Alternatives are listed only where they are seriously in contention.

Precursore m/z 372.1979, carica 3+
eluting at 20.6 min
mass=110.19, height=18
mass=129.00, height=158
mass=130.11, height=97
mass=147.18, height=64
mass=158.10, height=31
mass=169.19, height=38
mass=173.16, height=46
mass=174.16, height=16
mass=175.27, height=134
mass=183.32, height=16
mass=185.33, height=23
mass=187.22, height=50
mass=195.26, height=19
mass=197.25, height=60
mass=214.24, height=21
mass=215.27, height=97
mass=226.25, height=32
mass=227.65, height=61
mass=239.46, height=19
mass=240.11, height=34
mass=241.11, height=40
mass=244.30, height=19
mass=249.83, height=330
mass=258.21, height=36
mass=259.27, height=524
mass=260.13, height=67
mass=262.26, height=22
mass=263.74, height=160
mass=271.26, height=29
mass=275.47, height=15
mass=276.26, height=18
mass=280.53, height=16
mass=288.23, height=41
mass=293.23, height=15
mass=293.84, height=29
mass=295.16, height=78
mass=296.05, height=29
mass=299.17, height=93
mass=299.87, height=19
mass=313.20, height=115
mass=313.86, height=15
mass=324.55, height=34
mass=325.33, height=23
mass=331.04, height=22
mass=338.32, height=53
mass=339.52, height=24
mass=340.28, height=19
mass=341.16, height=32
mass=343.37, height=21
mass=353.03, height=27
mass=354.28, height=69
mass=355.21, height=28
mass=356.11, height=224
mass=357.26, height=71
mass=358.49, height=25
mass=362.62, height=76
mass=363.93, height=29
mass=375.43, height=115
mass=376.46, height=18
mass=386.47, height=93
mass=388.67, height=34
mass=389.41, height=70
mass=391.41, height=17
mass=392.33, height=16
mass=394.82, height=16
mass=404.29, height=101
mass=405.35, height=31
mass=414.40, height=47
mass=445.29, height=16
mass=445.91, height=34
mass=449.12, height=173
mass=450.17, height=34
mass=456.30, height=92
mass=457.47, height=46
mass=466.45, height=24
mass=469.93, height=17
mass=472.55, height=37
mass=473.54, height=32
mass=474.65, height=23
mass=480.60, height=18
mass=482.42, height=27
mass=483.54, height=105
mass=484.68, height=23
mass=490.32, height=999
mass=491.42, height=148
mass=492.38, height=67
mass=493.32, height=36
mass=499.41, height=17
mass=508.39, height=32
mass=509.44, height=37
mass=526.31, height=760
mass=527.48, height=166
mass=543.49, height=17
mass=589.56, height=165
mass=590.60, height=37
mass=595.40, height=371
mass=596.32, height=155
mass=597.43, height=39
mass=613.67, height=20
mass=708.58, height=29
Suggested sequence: MRTHVDSLR
Reliability: 99%
Lower-ranked matches: none found
Modifications: none
Molecular formula: C45H79N17O14S
Theoretical neutral mass: 1113.5713 Da
Precursor mass error: +0.5 ppm
Intensity explained: 38%
Backbone bonds with an ion: 5 of 8
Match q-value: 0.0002
Source protein: Apolipoprotein A-I (Apoa1, Q00623)
Residues: 175-183
Protein's organism: Mus musculus
Precursor neutral mass: 1113.572 Da
Annotated peaks: [(175.27, "y1"), (375.43, "y3"), (490.32, "y4"), (589.56, "y5"), (389.41, "b3"), (526.31, "b4"), (263.74, "b4 2+"), (313.20, "b5 2+"), (483.54, "y8-H2O 2+"), (376.46, "y3 13C"), (491.42, "y4 13C"), (527.48, "b4 13C"), (590.60, "y5 13C")]

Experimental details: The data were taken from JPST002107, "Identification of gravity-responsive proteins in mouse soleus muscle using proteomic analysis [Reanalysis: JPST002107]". Organism of origin: Mus musculus. Proteins were cut into peptides with trypsin. Fragmentation: CID; instrument: LTQ Orbitrap Elite. Fragments were measured at unit resolution, so match them within 0.5 m/z.